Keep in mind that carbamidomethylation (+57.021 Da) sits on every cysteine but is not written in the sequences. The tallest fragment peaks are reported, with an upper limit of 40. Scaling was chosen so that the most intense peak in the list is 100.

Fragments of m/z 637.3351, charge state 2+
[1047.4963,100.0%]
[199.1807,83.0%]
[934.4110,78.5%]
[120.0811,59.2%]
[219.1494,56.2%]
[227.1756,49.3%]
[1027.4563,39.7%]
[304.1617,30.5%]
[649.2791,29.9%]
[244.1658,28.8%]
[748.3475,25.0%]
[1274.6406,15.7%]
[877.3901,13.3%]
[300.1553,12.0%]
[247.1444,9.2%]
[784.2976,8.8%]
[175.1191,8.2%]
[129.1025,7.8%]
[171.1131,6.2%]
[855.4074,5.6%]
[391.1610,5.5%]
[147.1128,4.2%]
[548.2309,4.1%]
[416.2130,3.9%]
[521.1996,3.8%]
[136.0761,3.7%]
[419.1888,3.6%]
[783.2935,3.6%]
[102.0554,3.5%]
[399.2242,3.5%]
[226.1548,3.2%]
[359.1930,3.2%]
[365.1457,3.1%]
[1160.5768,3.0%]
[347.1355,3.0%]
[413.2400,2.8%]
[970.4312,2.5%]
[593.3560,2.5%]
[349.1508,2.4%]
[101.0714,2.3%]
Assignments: 175.1191 (y1); 304.1617 (y2); 419.1888 (y3); 548.2309 (y4); 649.2791 (y5); 748.3475 (y6); 877.3901 (y7); 934.4110 (y8); 1047.4963 (y9); 1160.5768 (y10); 227.1756 (b2); 199.1807 (a2); 171.1131 (int. LG); 300.1553 (int. LGE); 399.2242 (int. LGEV); 413.2400 (int. ILGE); 102.0554 (immonium E)
Peptide: LILGEVTEDER (prob. 99%)
Modifications: none | Molecular formula: C54H92N14O21 | Bonds covered: 10 of 10 | Taxon: Candidatus Nitrosocaldus | Observed mass: 1272.656 Da | Termini: one end was not made by the enzyme | Residues the ladder does not order: none

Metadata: The sample comes from Candidatus Nitrosocaldus cavascurensis. Conditions of this sample: material: cell membrane fraction; medium: freshwater medium with 1 mM ammonium chloride and 1 mM pyruvate; setting: bioreactor batch culture at 68 °C, pH 7.0; extract: n-dodecyl-beta-D-maltoside solubilized membrane proteins, blue-native PAGE gel bands. Digestion enzyme: trypsin. Analysis was carried out on Q Exactive HF. Processing: isotope clusters collapsed and converted to charge 1; other peaks left as measured.